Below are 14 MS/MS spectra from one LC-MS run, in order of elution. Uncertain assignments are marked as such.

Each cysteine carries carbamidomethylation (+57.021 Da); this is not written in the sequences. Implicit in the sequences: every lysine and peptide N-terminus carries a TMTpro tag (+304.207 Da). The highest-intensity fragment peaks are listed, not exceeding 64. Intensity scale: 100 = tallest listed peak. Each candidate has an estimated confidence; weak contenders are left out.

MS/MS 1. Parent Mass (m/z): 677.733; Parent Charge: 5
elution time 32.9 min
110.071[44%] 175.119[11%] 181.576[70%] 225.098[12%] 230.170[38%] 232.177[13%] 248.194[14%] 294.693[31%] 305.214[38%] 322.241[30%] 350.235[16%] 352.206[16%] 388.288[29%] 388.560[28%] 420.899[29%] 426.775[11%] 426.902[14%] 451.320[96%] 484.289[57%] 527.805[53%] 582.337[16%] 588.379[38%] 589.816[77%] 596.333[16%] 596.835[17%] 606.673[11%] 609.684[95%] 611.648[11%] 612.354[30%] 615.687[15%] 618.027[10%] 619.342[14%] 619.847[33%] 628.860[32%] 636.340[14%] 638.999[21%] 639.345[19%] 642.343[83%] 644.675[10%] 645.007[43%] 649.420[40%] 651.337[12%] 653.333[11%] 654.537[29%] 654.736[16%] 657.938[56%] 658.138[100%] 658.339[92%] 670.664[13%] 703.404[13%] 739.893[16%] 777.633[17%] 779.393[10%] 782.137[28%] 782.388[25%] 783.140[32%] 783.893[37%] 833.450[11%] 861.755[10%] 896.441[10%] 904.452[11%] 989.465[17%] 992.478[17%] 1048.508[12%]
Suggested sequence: KDDSHSAEDS(ph)EDEKDDHK isolated at M+1 (0.90); KDDSHS(ph)AEDSEDEKDDHK isolated at M+1 (0.05)
These differ only in where the modification sits.
Matched intensity: 39%
Protein: Nuclear ubiquitous casein and cyclin-dependent kinase substrate 1 (Nucks1, Q80XU3)
Annotation for the leading candidate: y1 (451.320) | y2 (588.379) | y2(2+) (294.693) | y3 (703.404) | y3(2+) (352.206) | b2(2+) (426.775) | b3(2+) (484.289) | b4(2+) (527.805) | b5(2+) (596.333) | b6(3+) (426.902) | b8(2+) (739.893) | y10-98(2+) (904.452) | b11-98(2+) (896.441) | precursor-98(5+) (657.938) | imm. H (110.071) | whole tag (305.214) | b5(2+) 13C (596.835) | precursor-98(5+) 13C (658.138) | precursor-98(5+) 13C2 (658.339)

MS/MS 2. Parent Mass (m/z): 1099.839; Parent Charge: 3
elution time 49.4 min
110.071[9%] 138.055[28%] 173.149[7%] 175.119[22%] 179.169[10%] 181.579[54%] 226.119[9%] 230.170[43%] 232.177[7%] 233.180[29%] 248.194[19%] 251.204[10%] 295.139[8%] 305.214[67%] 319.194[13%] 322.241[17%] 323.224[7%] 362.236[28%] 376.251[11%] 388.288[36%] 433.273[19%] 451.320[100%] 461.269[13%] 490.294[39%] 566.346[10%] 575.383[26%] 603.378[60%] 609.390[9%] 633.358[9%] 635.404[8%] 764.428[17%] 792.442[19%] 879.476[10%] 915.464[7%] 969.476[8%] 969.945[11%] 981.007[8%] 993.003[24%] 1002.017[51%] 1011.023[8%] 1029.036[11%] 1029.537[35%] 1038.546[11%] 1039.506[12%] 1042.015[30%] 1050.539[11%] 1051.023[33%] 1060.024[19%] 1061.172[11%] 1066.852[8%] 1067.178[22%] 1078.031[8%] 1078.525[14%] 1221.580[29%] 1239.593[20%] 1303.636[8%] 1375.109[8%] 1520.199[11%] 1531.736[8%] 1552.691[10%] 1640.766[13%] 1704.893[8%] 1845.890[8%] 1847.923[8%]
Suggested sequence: GAGLPS(ph)QNSNTGTGRGSESDCSPEDK isolated at M+1 (0.65); GAGLPSQNS(ph)NTGTGRGSESDCSPEDK isolated at M+1 (0.10); GAGLPSQNSNTGTGRGSES(ph)DCSPEDK isolated at M+1 (0.05)
These differ only in where the modification sits.
Annotation for the leading candidate: y1 (451.320) | y2 (566.346) | y4 (792.442) | y5 (879.476) | y6 (1039.506) | b1 (362.236) | b2 (433.273) | b3 (490.294) | b4 (603.378) | b13-17 (1552.691) | a4 (575.383) | precursor-98(3+) (1066.852) | whole tag (305.214) | precursor-98(3+) 13C (1067.178)

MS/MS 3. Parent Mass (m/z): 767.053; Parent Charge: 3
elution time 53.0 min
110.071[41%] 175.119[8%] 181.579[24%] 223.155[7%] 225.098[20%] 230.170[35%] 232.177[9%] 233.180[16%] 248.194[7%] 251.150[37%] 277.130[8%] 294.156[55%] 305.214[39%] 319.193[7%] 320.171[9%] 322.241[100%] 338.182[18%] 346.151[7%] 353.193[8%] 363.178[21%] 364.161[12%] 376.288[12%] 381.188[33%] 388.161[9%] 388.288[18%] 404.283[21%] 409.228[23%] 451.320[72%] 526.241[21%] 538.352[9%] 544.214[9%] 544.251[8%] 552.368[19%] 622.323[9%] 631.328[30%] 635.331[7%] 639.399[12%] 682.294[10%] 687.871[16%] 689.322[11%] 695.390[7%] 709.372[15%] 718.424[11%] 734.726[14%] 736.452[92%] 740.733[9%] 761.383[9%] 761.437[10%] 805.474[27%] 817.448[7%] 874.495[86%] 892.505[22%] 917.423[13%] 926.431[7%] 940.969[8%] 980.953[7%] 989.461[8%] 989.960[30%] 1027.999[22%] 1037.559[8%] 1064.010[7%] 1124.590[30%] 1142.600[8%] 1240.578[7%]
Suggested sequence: SSSSRLHSYSS(ph)PSTK (0.70); SSSSRLHSYS(ph)SPSTK (0.05)
These differ only in where the modification sits.
Annotation for the leading candidate: y1 (451.320) | y2 (552.368) | y3 (639.399) | y4 (736.452) | y8 (1240.578) | y9(2+) (689.322) | y5-98 (805.474) | y6-98 (892.505) | y8-98 (1142.600) | b4-18 (635.331) | precursor-17(3+) (761.383) | int. LHS-18 (320.171) | int. LHS (338.182) | int. HSY (388.161) | imm. H (110.071) | whole tag (305.214)

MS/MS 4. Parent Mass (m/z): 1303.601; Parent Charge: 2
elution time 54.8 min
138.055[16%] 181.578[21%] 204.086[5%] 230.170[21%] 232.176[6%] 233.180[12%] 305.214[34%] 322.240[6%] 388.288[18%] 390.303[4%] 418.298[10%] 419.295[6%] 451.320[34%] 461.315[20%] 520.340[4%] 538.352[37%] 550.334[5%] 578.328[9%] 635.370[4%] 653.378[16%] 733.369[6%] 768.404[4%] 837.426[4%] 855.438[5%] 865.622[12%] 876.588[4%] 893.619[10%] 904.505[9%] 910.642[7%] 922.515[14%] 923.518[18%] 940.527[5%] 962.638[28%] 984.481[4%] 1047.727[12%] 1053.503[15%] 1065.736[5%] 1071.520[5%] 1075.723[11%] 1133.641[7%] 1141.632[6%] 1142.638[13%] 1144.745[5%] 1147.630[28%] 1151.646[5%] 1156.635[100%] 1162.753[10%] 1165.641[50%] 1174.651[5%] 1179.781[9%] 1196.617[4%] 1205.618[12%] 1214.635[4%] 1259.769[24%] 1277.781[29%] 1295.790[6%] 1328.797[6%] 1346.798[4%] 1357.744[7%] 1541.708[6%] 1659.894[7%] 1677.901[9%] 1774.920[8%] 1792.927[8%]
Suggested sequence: RKS(ph)LS(ph)DS(ph)ESDDSK (0.90)
Matched intensity: 30%
Protein: Chromobox protein homolog 3 (Cbx3, P23198)
Annotation: y1 (451.320) | y2 (538.352) | y3 (653.378) | y4 (768.404) | y5 (855.438) | y6 (984.481) | b1 (461.315) | b2 (893.619) | y2-18 (520.340) | y3-18 (635.370) | y5-18 (837.426) | y7-98 (1053.503) | b2-17 (876.588) | b3-98 (962.638) | b4-98 (1075.723) | b6-98 (1357.744) | a2 (865.622) | whole tag (305.214)

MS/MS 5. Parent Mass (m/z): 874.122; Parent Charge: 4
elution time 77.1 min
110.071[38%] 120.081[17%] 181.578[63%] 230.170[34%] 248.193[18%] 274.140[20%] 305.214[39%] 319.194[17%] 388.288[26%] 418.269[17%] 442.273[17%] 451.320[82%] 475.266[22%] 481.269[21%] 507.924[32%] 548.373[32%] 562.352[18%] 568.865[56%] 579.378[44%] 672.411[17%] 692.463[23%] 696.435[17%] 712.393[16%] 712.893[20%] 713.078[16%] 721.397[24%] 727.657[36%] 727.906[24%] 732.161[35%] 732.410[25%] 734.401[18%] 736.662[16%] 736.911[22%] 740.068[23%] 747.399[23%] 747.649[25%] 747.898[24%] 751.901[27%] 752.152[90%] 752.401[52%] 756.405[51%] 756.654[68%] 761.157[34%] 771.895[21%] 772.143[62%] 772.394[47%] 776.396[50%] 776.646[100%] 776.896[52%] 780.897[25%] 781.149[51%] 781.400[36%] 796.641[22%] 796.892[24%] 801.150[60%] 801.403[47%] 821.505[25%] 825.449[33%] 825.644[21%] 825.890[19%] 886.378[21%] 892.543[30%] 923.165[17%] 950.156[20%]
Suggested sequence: unknown

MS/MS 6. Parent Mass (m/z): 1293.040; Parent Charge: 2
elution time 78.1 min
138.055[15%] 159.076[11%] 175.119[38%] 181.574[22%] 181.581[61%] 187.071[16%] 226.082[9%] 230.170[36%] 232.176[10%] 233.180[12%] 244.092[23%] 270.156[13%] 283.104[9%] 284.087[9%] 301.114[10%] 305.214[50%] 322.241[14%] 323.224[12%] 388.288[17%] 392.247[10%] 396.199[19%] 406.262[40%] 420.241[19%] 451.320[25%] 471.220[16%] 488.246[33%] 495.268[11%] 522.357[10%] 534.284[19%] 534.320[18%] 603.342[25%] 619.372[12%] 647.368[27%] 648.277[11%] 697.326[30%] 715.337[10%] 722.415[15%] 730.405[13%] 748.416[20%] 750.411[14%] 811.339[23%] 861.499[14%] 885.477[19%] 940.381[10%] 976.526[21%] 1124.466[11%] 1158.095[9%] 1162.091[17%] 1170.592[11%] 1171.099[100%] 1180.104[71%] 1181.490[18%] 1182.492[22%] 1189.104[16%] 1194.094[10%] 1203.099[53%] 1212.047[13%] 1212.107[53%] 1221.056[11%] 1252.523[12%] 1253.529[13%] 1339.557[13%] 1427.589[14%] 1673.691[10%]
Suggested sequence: TQS(ph)FYM(ox)SSAGPSEYCPSER isolated at M+1 (0.90); TQSFYM(ox)S(ph)SAGPSEYCPSER isolated at M+1 (0.05)
These differ only in where the modification sits.
Matched intensity: 27%
Protein: Protein spire homolog 1 (Spire1, Q52KF3)
Annotation for the leading candidate: y1 (175.119) | y4 (488.246) | y5 (648.277) | y6 (811.339) | y7 (940.381) | y9 (1124.466) | y10 (1181.490) | y11 (1252.523) | y12 (1339.557) | b1 (406.262) | b2 (534.320) | y4-17 (471.220) | b3-98 (603.342) | b4-98 (750.411) | whole tag (305.214) | y10 13C (1182.492) | y11 13C (1253.529)

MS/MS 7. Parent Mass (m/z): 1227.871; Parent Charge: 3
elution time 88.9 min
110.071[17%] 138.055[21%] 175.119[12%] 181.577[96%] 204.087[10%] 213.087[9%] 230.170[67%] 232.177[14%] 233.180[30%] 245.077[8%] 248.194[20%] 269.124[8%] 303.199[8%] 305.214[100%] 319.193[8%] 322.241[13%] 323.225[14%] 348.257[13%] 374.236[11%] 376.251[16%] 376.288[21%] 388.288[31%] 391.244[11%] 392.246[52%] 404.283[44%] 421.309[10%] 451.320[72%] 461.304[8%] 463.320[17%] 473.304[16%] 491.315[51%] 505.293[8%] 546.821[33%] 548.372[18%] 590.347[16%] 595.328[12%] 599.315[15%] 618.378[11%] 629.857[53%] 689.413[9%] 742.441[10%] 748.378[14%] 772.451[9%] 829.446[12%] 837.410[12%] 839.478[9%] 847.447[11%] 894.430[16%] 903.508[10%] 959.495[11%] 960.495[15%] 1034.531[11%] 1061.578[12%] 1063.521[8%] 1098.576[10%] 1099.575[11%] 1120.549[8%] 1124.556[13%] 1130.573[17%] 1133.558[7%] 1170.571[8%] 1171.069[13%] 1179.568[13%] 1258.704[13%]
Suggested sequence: VGECSGPAAVNNS(ph)S(ph)DTESVPS(ph)PRSEATK (0.20); VGECSGPAAVNNSS(ph)DTES(ph)VPS(ph)PRSEATK (0.15); VGECSGPAAVNNSS(ph)DT(ph)ESVPS(ph)PRSEATK (0.15); VGECSGPAAVNNS(ph)SDT(ph)ESVPS(ph)PRSEATK (0.15)
These differ only in where the modification sits.
Annotation for the leading candidate: y1 (451.320) | y5 (839.478) | y7(2+) (546.821) | b1 (404.283) | b2 (461.304) | b3 (590.347) | b5 (837.410) | b6 (894.430) | b9 (1133.558) | y3-18(2+) (303.199) | y9-98 (1258.704) | y9-98(2+) (629.857) | a1 (376.288) | whole tag (305.214)

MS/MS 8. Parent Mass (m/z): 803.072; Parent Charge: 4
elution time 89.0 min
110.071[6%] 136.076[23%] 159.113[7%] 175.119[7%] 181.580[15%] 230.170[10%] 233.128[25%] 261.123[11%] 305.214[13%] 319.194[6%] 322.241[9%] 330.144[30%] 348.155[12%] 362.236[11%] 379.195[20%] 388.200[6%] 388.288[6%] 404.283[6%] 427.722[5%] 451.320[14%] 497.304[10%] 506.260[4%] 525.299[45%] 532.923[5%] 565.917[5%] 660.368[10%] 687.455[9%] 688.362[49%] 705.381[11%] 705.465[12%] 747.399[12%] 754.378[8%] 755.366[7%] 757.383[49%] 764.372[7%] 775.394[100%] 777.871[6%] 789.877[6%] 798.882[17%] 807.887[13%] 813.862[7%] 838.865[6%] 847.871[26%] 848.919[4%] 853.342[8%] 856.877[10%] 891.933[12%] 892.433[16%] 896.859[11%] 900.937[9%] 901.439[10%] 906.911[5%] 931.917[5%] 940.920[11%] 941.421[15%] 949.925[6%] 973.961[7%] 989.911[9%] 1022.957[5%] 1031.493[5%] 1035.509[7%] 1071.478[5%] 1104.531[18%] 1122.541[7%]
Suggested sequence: GYYSPYSVSGSGSTAGS(ph)RT(ph)GS(ph)RTGS(ph)R (0.15); GYYSPYSVSGSGSTAGS(ph)RT(ph)GS(ph)RT(ph)GSR (0.10); GYYSPYSVSGSGST(ph)AGS(ph)RTGS(ph)RTGS(ph)R (0.05); GYYSPYSVSGSGS(ph)TAGS(ph)RT(ph)GS(ph)RTGSR (0.05)
These differ only in where the modification sits.
Annotation for the leading candidate: y1 (175.119) | b1 (362.236) | b2 (525.299) | b3 (688.362) | b4 (775.394) | b6 (1035.509) | b7 (1122.541) | b4-18 (757.383) | b7-18 (1104.531) | a2 (497.304) | a3 (660.368) | a4 (747.399) | int. YSP-18 (330.144) | int. YSP (348.155) | imm. Y (136.076) | whole tag (305.214)

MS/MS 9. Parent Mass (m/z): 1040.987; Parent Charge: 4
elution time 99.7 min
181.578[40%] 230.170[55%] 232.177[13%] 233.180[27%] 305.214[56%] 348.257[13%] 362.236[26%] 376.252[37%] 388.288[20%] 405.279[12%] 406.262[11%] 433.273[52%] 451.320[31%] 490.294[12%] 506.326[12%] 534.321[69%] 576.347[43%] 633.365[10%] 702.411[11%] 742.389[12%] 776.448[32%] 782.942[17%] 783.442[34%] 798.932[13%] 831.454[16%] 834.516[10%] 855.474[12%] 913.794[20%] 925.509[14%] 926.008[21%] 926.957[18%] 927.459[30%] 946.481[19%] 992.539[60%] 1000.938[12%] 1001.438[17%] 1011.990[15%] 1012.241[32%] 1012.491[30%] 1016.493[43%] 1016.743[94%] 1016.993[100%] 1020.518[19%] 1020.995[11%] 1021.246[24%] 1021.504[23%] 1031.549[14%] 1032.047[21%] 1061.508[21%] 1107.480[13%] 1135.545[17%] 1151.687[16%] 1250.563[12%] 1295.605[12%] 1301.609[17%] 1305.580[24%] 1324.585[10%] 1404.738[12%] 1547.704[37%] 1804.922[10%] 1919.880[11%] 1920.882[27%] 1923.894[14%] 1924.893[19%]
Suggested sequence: ASS(ph)TGTESSDDFEERDPDLGDGIENGVGSPFRK isolated at M+1 (0.45); AS(ph)STGTESSDDFEERDPDLGDGIENGVGSPFRK isolated at M+1 (0.25); ASST(ph)GTESSDDFEERDPDLGDGIENGVGSPFRK isolated at M+1 (0.15)
These differ only in where the modification sits.
Protein: GEM-interacting protein (Gmip, Q6PGG2)
Annotation for the leading candidate: y1 (451.320) | y8 (1151.687) | y8(2+) (576.347) | y9(2+) (633.365) | y12(2+) (782.942) | y15(2+) (925.509) | y17(2+) (1031.549) | b1 (376.252) | y4-17 (834.516) | y13-18(2+) (831.454) | b11-98 (1324.585) | b16-98(2+) (1000.938) | a1 (348.257) | whole tag (305.214) | y12(2+) 13C (783.442) | y15(2+) 13C (926.008) | b16-98(2+) 13C (1001.438) | y17(2+) 13C (1032.047)

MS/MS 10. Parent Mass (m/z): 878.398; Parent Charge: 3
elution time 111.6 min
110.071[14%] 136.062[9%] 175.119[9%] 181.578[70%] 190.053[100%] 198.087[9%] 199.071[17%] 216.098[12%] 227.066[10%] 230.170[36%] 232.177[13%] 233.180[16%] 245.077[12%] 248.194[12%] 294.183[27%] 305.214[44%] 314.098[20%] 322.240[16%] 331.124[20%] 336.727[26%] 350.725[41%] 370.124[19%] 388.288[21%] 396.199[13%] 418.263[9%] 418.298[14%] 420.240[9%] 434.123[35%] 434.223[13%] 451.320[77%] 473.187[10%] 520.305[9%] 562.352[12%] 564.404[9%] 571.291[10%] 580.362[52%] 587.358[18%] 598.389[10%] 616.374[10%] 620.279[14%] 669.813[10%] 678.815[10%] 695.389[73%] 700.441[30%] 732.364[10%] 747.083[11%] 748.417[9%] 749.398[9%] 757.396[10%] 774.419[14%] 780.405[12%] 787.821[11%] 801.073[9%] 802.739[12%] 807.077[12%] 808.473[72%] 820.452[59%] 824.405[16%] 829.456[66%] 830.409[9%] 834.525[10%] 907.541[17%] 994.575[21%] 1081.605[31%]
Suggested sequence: RGS(ph)IS(ph)SM(ox)S(ph)SVSSVLDEK (0.35); RGS(ph)IS(ph)SM(ox)SS(ph)VSSVLDEK (0.35); RGS(ph)IS(ph)S(ph)M(ox)SSVSSVLDEK (0.20)
These differ only in where the modification sits.
Protein: Rabenosyn-5 (Rbsn, Q80Y56)
Annotation for the leading candidate: y1 (451.320) | y2 (580.362) | y3 (695.389) | y4 (808.473) | y5 (907.541) | y6 (994.575) | y7 (1081.605) | y2-18 (562.352) | b3-98 (587.358) | b3-98(2+) (294.183) | b4-98 (700.441) | b4-18 (780.405) | b4-98(2+) (350.725) | b5-98(2+) (434.223) | whole tag (305.214)

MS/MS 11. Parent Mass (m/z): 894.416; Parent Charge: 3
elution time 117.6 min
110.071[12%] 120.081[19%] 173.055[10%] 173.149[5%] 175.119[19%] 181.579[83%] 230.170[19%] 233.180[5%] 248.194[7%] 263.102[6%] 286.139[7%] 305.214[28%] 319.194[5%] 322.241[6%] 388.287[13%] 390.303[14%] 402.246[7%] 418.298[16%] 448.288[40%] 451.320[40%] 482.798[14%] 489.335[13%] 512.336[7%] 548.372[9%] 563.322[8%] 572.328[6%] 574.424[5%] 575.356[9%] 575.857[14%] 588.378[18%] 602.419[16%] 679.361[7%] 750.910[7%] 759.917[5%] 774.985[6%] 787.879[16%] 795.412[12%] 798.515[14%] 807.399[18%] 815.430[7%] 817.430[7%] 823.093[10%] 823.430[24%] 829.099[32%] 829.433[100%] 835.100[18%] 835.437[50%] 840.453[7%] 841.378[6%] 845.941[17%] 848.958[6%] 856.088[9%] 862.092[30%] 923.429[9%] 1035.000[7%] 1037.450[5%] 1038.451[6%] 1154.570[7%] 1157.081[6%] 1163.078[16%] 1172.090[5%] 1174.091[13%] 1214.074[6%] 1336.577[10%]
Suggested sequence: IALPAPRGS(ph)GTAS(ph)DDEFENLR isolated at M+1 (0.75); IALPAPRGS(ph)GT(ph)ASDDEFENLR isolated at M+1 (0.10)
These differ only in where the modification sits.
Protein: E3 ubiquitin-protein ligase HUWE1 (Huwe1, Q7TMY8)
Annotation for the leading candidate: y1 (175.119) | y3 (402.246) | y6 (807.399) | y8 (1037.450) | b1 (418.298) | b2 (489.335) | b3 (602.419) | b7(2+) (512.336) | b9-98(2+) (575.356) | a1 (390.303) | a3 (574.424) | imm. F (120.081) | whole tag (305.214) | b9-98(2+) 13C (575.857) | y8 13C (1038.451)

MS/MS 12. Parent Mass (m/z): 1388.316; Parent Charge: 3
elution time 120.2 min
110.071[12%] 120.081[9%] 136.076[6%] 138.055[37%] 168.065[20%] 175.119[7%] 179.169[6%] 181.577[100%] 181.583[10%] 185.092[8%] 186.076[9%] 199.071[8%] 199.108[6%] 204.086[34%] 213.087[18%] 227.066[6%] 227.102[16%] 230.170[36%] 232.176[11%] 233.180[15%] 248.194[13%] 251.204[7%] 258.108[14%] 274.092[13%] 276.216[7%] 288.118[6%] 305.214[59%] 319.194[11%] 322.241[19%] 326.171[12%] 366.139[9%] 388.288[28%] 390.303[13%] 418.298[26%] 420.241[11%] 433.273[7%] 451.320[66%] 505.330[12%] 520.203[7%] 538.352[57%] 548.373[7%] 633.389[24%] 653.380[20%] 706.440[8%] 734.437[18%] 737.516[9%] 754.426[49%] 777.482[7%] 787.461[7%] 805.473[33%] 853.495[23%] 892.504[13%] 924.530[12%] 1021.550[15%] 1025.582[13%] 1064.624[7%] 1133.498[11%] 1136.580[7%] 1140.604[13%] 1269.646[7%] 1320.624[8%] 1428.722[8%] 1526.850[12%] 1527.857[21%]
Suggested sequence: LSQTASEDS(ph)DVFGEADAIQNNGTSAEDTAVTDSK isolated at M+1 (0.60); LSQTASEDS(ph)DVFGEADAIQNN(deam)GTSAEDTAVTDSK (0.10); LSQTASEDSDVFGEADAIQNNGTS(ph)AEDTAVTDSK isolated at M+1 (0.10); LSQTASEDSDVFGEADAIQNNGT(ph)SAEDTAVTDSK isolated at M+1 (0.05)
Protein: Myelin basic protein (Mbp, P04370)
Annotation for the leading candidate: y1 (451.320) | y2 (538.352) | y3 (653.380) | y4 (754.426) | y5 (853.495) | y6 (924.530) | y7 (1025.582) | y8 (1140.604) | y9 (1269.646) | b1 (418.298) | b2 (505.330) | b3 (633.389) | b4 (734.437) | b5 (805.473) | b6 (892.504) | b7 (1021.550) | b8 (1136.580) | b5-18 (787.461) | b10-98 (1320.624) | a1 (390.303) | a4 (706.440) | a5 (777.482) | int. GEA (258.108) | int. ASE (288.118) | imm. F (120.081) | whole tag (305.214)

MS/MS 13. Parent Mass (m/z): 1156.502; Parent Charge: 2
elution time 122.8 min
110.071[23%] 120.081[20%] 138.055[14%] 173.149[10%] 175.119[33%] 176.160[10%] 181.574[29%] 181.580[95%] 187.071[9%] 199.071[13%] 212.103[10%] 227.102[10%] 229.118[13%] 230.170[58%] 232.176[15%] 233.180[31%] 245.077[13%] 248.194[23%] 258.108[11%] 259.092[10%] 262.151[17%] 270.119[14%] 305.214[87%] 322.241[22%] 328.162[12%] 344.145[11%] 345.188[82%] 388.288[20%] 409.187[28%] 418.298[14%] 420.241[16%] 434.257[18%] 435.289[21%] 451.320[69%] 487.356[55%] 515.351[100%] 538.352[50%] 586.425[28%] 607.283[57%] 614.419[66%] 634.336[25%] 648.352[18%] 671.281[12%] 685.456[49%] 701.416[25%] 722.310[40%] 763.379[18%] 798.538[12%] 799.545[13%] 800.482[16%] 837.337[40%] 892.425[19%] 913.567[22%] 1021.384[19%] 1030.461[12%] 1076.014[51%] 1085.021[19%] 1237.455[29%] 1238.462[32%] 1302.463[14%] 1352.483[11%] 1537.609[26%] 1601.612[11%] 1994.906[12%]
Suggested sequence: PLVALDT(ph)DSDDDFDM(ox)SR (0.70); PLVALDTDS(ph)DDDFDM(ox)SR (0.25)
These differ only in where the modification sits.
Protein: Protein FAM219A (Fam219a, Q9D772)
Annotation for the leading candidate: y1 (175.119) | y2 (262.151) | y3 (409.187) | y5 (671.281) | b2 (515.351) | b3 (614.419) | b4 (685.456) | b5 (798.538) | b6 (913.567) | y3-64 (345.188) | y5-64 (607.283) | y6-64 (722.310) | y7-64 (837.337) | a2 (487.356) | a3 (586.425) | imm. F (120.081) | whole tag (305.214)

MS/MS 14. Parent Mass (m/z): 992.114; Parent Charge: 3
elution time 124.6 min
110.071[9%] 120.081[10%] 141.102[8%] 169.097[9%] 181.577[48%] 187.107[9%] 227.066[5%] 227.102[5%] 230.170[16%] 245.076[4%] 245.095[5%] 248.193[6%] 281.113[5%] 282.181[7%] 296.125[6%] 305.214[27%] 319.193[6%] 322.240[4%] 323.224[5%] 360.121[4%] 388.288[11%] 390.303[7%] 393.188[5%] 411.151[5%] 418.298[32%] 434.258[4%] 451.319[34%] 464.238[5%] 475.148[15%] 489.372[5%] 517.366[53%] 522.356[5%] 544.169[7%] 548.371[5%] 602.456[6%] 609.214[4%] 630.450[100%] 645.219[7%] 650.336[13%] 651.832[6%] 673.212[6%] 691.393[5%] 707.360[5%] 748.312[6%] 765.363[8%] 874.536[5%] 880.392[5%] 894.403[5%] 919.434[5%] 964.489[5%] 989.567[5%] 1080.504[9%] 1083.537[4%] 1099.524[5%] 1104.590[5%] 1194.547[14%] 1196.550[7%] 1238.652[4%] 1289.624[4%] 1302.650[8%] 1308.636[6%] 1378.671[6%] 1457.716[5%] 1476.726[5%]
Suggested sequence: LVLPM(ox)DDS(ph)EPALNSLDDTRHS(ph)PA isolated at M+1 (0.95)
Matched intensity: 57%
Protein: Sodium/hydrogen exchanger 6 (Slc9a6, A1L3P4)
Annotation: y2 (187.107) | y6 (748.312) | b1 (418.298) | b2 (517.366) | b3 (630.450) | b5 (874.536) | b6 (989.567) | b7 (1104.590) | y2-18 (169.097) | y4-98 (393.188) | y6-98 (650.336) | y7-98 (765.363) | y8-98 (880.392) | y10-98 (1080.504) | y11-98 (1194.547) | y13-98 (1378.671) | b9-98 (1302.650) | a1 (390.303) | a2 (489.372) | a3 (602.456) | int. EP (227.102) | int. PM(ox) (245.095) | int. PAL (282.181) | int. PM(ox)D (360.121) | int. PM(ox)DD (475.148) | imm. H (110.071) | whole tag (305.214)

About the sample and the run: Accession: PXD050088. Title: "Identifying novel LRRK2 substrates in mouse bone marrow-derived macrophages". The biological material was derived from Mus musculus. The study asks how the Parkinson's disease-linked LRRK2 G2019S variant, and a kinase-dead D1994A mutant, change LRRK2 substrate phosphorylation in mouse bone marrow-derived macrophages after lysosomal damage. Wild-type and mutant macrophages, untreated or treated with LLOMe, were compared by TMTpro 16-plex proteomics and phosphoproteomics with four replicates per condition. Cells lysed in urea buffer, reduced, alkylated, digested with LysC and trypsin, TMTpro 16-plex labelled and pooled. Phosphopeptides enriched by sequential metal oxide affinity chromatography (SMOAC), basic reversed-phase fractionated, analysed on an Orbitrap Eclipse with HCD MS2 or SPS MS3. Peptides were generated by digestion with trypsin. Recorded with HCD fragmentation (instrument: Orbitrap Eclipse).